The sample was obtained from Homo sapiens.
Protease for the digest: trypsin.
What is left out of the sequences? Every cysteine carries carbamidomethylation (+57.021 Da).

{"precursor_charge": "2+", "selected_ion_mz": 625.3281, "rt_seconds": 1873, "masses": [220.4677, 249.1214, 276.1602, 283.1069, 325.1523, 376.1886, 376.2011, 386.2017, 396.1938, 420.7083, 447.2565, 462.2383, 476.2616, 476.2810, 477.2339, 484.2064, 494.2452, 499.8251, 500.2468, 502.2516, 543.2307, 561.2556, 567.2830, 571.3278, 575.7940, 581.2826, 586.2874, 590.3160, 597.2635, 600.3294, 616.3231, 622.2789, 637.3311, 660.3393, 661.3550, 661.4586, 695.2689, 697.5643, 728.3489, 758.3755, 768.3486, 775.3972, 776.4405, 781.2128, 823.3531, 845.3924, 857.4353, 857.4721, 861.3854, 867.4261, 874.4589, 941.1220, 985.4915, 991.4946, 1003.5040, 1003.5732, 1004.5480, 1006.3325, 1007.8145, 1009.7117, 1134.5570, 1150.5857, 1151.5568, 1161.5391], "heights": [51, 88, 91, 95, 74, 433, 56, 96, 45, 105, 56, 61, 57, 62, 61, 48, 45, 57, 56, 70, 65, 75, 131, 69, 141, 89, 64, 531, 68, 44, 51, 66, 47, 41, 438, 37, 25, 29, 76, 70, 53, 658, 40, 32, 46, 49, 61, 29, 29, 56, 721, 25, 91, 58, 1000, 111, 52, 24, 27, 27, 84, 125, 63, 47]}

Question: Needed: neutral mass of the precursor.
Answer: 1248.642 Da, found by subtracting 1.00728 from the m/z and multiplying the difference by 2.

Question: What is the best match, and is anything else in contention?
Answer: VFEVNASNLEK (confident, 99%)

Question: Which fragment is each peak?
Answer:
1003.5040: y9
874.4589: y8
775.3972: y7
590.3160: y5
661.3550: y6
376.1886: b3
575.7940: y10^2
567.2830: y10-17^2
1150.5857: y10
276.1602: y2
985.4915: y9-18
758.3755: y7-17
502.2516: y9^2
857.4353: y8-17
616.3231: precursor-18^2
660.3393: b6

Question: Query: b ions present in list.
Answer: b3 and b6.

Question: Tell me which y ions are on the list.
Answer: y2, y5, y6, y7, y8, y9 and y10.

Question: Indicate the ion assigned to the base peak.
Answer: Ion: y9. m/z: 1003.5040. Corresponds to the last 9 residues (EVNASNLEK), charge 1+.